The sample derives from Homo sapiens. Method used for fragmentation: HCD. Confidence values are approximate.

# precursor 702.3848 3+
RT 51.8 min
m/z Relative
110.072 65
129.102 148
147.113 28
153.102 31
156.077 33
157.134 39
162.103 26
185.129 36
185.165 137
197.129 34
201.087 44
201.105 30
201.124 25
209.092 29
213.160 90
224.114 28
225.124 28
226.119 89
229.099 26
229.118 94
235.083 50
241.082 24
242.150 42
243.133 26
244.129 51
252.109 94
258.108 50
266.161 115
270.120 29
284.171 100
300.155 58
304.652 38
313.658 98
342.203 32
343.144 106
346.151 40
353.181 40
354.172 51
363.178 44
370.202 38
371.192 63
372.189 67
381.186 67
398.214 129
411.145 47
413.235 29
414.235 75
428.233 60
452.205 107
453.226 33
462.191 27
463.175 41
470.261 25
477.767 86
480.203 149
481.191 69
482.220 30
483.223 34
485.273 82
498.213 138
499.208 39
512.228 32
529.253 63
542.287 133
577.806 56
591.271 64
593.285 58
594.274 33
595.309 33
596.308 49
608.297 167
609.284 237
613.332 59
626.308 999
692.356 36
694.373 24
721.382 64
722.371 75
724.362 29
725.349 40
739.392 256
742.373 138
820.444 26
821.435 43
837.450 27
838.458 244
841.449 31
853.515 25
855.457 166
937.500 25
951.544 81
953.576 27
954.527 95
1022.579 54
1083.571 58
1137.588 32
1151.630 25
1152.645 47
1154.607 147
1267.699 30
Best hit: DKQIQELVEAIVLPMNHK
Confidence in the match: 98%
Chemical formula: C93H157N25O28S
Theoretical neutral mass: 2104.1351 Da
Intensity explained: 77%
Bonds covered: 16 of 17
Species: Homo sapiens
Order not fixed by the main ion series: D1-K2
Fragment assignments: imm H 110.072, y1-H2O 129.102, y1 147.113, AI-CO internal 157.134, AI internal 185.129, LV-CO internal 185.165, EA internal 201.087, PM-CO internal 201.105, VE-CO internal 201.124, LV internal 213.160, NH-CO internal 224.114, EL-H2O internal 225.124, b2-H2O 226.119, PM internal 229.099, VE internal 229.118, QI internal 242.150, EL internal 243.133, b2 244.129, NH internal 252.109, QE internal 258.108, y2-H2O 266.161, y2 284.171, VEA internal 300.155, y5^2 313.658, ELV internal 342.203, PMN internal 343.144, IQE-H2O internal 353.181, b6-NH3^2 363.178, y6^2 370.202, IQE internal 371.192, b3 372.189, y3-NH3 381.186, y3 398.214, b7^2 428.233, QELV internal 470.261, b8^2 477.767, PMNH internal 480.203, b4 485.273, y4-NH3 512.228, y4 529.253, b9^2 542.287, b10^2 577.806, b5-NH3 596.308, y5-NH3 609.284, b5 613.332, y5 626.308, y6-NH3 722.371, b6-H2O 724.362, b6-NH3 725.349, y6 739.392, b6 742.373, y7-NH3 821.435, b7-H2O 837.450, y7 838.458, b7 855.457, b8-NH3 937.500, y8 951.544, b8 954.527, y9 1022.579, b9 1083.571, b10-NH3 1137.588, y10 1151.630, b10 1154.607, b11 1267.699